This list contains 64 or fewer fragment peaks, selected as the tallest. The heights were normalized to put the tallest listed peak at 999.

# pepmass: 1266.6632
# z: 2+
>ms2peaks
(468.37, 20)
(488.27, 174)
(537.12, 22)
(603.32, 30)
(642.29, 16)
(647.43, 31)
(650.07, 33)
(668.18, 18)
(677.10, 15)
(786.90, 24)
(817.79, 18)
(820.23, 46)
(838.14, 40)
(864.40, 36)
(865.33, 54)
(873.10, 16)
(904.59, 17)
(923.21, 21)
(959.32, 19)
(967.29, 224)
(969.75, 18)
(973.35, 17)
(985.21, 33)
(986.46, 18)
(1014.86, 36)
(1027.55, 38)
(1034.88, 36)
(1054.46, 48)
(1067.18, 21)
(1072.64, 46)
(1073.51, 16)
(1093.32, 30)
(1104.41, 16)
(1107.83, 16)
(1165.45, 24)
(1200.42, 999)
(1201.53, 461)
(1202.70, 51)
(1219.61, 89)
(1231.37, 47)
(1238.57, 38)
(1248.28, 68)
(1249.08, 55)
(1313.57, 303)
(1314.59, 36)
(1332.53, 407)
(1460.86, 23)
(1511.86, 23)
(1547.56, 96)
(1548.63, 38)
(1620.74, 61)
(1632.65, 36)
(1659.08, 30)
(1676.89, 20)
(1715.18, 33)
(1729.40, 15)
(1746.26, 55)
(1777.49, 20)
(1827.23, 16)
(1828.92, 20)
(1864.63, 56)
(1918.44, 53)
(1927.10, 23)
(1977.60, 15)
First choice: [Delta:H(2)C(2)]-IQEASLSTESFLPAQSESISLIR
Confidence: 0.85
Mods: an acetaldehyde adduct on the N-terminus
Calculated monoisotopic mass: 2531.3119 Da
Peak assignments: 488.27 y4 | 1200.42 y11 | 1313.57 y12 | 1460.86 y13 | 1547.56 y14 | 1676.89 y15 | 1864.63 y17 | 668.18 b6 | 985.21 b9 | 1219.61 b11 | 1332.53 b12 | 537.12 b5-H2O | 650.07 b6-H2O | 838.14 b8-H2O | 967.29 b9-H2O | 1054.46 b10-H2O | 1201.53 y11+i | 1548.63 y14+i

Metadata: Species sampled: Homo sapiens. The sample: strain: MCF-7; material: cells; extract: immunoprecipitate, in-gel trypsin digest. Digested with trypsin. Expect fragment mass errors of up to 0.5 m/z.